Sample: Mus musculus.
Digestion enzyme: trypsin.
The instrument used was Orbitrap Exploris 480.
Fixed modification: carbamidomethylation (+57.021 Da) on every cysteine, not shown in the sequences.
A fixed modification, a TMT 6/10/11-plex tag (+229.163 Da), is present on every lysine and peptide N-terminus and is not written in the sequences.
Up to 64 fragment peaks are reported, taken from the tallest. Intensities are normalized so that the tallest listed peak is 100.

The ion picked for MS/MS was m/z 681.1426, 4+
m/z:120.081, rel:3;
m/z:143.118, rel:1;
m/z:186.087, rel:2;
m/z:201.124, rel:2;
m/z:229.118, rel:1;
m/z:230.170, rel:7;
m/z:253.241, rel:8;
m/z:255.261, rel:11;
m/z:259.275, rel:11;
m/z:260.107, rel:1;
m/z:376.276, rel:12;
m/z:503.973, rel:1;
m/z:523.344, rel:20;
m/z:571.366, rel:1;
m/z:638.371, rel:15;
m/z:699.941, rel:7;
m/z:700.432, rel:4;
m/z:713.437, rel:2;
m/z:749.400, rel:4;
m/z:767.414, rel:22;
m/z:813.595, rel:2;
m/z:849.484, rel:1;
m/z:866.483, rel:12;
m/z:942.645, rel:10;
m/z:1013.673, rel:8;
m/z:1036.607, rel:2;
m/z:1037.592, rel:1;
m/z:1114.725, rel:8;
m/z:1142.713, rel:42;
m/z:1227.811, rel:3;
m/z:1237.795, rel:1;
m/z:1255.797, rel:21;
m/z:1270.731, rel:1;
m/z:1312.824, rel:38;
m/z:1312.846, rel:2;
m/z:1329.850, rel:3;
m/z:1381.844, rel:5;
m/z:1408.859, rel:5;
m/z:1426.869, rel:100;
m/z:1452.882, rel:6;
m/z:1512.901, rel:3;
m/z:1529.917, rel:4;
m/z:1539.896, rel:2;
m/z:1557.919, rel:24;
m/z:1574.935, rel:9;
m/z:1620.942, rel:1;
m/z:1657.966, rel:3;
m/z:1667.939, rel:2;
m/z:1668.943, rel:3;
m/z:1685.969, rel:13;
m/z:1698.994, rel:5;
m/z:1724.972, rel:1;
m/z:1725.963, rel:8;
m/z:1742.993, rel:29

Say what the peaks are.
376.276 -> y1+; 523.344 -> y2+; 638.371 -> y3+; 767.414 -> y4+; 866.483 -> y5+; 813.595 -> b3+; 942.645 -> b4+; 1013.673 -> b5+; 1142.713 -> b6+; 1255.797 -> b7+; 1312.824 -> b8+; 1426.869 -> b9+; 1557.919 -> b10+; 1685.969 -> b11+; 1742.993 -> b12+; 749.400 -> y4-H2O+; 1237.795 -> b7-H2O+; 1408.859 -> b9-H2O+; 1539.896 -> b10-H2O+; 1667.939 -> b11-H2O+; 1668.943 -> b11-NH3+; 1724.972 -> b12-H2O+; 1725.963 -> b12-NH3+; 1114.725 -> a6+; 1227.811 -> a7+; 1529.917 -> a10+; 1657.966 -> a11+; 186.087 -> internal QG; 201.124 -> internal VE-CO; 229.118 -> internal VE; 260.107 -> internal MQ; 120.081 -> imm. F; 230.170 -> intact tag

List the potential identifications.
LKLEAELGNMQGLVEDFK 0.99

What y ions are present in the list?
y1, y2, y3, y4 and y5.

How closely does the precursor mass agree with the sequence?
Since the calculated m/z is 681.1421, the error works out to +0.8 ppm.